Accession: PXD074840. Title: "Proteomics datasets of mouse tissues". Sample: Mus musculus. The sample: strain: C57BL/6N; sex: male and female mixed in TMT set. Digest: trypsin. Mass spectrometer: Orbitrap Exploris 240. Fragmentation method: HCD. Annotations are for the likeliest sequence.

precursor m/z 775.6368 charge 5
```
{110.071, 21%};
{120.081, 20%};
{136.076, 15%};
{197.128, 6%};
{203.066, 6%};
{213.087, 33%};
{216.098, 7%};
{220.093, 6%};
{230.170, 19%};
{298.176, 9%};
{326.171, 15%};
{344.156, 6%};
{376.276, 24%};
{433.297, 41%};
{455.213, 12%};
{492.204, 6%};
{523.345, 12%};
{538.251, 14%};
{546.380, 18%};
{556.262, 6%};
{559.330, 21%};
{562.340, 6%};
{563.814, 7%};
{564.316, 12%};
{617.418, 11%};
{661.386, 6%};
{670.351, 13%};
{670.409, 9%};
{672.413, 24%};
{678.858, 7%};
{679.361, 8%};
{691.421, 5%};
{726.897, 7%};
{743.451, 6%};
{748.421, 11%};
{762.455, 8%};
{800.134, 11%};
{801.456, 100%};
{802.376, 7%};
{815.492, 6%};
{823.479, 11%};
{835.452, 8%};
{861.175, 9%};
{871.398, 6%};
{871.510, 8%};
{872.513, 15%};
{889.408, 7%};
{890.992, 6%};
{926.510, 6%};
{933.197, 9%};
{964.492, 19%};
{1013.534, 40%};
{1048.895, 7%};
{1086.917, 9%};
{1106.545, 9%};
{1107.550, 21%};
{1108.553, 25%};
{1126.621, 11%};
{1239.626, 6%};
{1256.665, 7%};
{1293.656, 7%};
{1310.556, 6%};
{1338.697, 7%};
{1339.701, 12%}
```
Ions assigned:
- 376.28: y(1) +K[TMT6plex]
- 433.30: y(2) +G
- 546.38: y(3) +I
- 617.42: y(4) +A
- 823.48: y(20)+++
- 861.18: y(21)+++ +L
- 933.20: y(23)+++ +SE
- 661.39: b(4)
- 748.42: b(5) +S
- 835.45: b(6) +S
- 964.49: b(7) +E
- 1293.66: b(10) +LSE
- 1048.90: b(26)+++
- 120.08: imm. F
- 230.17: cleaved tag
Plausible peptides:
- [TMT6plex]-GFLNSSELSELAAGPDREGSLK[TMT6plex]DQLALAIGK[TMT6plex]	probable
Modified residues: a TMT 6/10/11-plex tag on the N-terminus, a TMT 6/10/11-plex tag on K22 and a TMT 6/10/11-plex tag on K31
Formula: C162[13C]12H288N41[15N]3O54
Precursor mass error: +0.5 ppm
Intensity explained: 26%
Cleavages seen: 12 of 30
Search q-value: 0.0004
Protein: Elongation factor Ts, mitochondrial (Tsfm, Q9CZR8)
Residues: 161-191
Neutral mass: 3873.148 Da
Order not fixed by the main ion series: G1-N4, S9-E10, A12-A26